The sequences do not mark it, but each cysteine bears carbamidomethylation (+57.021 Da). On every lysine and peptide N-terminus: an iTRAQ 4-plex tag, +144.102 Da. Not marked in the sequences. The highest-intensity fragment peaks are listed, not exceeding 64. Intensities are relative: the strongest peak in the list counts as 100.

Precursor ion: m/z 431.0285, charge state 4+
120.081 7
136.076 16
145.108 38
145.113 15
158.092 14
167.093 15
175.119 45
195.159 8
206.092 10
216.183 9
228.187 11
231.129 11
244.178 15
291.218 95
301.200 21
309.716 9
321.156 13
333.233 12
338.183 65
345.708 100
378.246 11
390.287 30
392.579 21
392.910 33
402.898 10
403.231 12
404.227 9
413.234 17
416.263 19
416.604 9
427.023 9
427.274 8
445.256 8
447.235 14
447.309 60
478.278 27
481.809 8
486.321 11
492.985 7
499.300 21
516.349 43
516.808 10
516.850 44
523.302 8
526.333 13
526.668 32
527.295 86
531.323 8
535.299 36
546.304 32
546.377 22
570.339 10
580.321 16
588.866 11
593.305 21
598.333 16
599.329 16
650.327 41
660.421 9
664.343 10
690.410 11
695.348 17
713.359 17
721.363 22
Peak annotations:
b4(2+) 345.708
y1 291.218
y3 447.309
y7(2+) iso1 516.850
y7(2+) 516.349
y2 390.287
y4 546.377
b7(3+) 392.579
internal-KVN 486.321
b4 690.410
y5 660.421
b5(2+) 481.809
internal-KGN(+0.98) 445.256
Peptide call: TKGN(+0.98)KVNVGVK 85%
Modifications: deamidation on N4
Molecular formula: C65[13C]12H137N19[15N]4O20
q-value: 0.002
Protein: Calponin-1 (CNN1, P51911)
Protein positions: 133-143
Organism: Homo sapiens
Measured neutral mass: 1720.085 Da

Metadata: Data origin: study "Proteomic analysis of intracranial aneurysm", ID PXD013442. In terms of species, the sample is from Homo sapiens. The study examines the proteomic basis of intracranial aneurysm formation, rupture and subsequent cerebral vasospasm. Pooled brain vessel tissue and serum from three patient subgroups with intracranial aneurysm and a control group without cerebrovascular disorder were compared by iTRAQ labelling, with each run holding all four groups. The sample: material: brain vessel tissue; groups in itraq mix: control and three intracranial aneurysm subgroups (pooled). Proteolysis was carried out with trypsin. These are HCD spectra acquired on LTQ Orbitrap.